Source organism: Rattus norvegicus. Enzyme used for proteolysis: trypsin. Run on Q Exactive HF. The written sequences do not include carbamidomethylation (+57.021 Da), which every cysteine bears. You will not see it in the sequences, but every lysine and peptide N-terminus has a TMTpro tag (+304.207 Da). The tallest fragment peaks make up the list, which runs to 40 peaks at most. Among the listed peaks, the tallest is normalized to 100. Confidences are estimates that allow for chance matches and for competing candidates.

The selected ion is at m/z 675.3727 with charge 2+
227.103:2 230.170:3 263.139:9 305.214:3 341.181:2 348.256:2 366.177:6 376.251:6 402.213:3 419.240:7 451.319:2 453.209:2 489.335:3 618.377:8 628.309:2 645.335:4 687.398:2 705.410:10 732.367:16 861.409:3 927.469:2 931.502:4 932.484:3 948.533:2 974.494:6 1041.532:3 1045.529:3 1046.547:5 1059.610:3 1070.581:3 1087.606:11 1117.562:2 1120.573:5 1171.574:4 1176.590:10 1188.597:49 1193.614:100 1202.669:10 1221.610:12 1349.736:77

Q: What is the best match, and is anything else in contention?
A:
#1 ALESPERPF, very high

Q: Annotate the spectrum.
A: y2+ 263.14, intact tag 305.21, a1+ 348.26, b1+ 376.25, y3-NH3+ 402.21, y3+ 419.24, b2+ 489.34, b3+ 618.38, y5-NH3+ 628.31, y5+ 645.34, b4-H2O+ 687.40, b4+ 705.41, y6+ 732.37, y7+ 861.41, b6+ 931.50, y8+ 974.49, a7+ 1059.61, b7-NH3+ 1070.58, b7+ 1087.61, p+ 1349.74

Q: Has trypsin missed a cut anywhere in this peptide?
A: There are none.

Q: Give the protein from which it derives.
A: Phosphoglycerate kinase 1 (Pgk1, P16617), residues 200 to 208.

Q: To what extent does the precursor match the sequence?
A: The error is -0.2 ppm relative to the theoretical m/z of 675.3729.